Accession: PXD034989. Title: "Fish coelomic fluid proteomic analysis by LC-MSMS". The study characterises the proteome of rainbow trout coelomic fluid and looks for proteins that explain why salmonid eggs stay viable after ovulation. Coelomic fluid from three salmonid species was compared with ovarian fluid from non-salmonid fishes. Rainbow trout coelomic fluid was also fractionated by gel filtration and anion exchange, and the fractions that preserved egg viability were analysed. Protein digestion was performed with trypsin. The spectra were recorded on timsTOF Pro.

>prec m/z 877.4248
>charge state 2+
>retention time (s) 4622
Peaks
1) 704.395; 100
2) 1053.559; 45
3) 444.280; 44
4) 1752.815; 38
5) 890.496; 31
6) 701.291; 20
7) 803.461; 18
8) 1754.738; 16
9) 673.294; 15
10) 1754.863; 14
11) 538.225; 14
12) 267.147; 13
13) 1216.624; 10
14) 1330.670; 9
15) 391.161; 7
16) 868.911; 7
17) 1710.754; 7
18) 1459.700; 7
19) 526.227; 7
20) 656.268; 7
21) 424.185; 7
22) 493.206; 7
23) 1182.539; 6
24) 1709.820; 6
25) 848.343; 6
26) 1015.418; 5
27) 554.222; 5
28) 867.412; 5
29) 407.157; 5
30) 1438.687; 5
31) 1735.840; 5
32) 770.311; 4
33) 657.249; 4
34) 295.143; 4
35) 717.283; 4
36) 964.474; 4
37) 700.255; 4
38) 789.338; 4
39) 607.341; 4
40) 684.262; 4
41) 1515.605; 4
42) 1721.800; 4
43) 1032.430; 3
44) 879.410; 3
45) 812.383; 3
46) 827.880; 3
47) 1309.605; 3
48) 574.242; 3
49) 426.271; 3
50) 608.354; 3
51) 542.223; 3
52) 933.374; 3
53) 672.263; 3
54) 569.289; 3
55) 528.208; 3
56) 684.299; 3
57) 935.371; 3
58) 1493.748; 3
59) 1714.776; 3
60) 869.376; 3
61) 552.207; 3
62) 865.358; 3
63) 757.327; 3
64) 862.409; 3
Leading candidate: FFENYYSVPYPLSK
Certainty: 99%
Molecular formula: C87H116N16O23; Calculated monoisotopic mass: 1752.8399 Da; Backbone bonds with an ion: 9 of 13; Neutral mass: 1752.835 Da; Order not shown by the fragments: P11-K14
Annotation: 267.147 a2, 295.143 b2, 391.161 internal FEN, 407.157 internal ENY, 424.185 b3, 426.271 y4-H2O, 444.280 y4, 528.208 internal NYYS, 538.225 b4, 554.222 internal FENY, 607.341 y5, 673.294 a5, 684.262 b5-NH3, 701.291 b5, 704.395 y6, 803.461 y7, 868.911 precursor-NH3++, 890.496 y8, 933.374 b7-H2O, 1053.559 y9, 1216.624 y10, 1330.670 y11, 1459.700 y12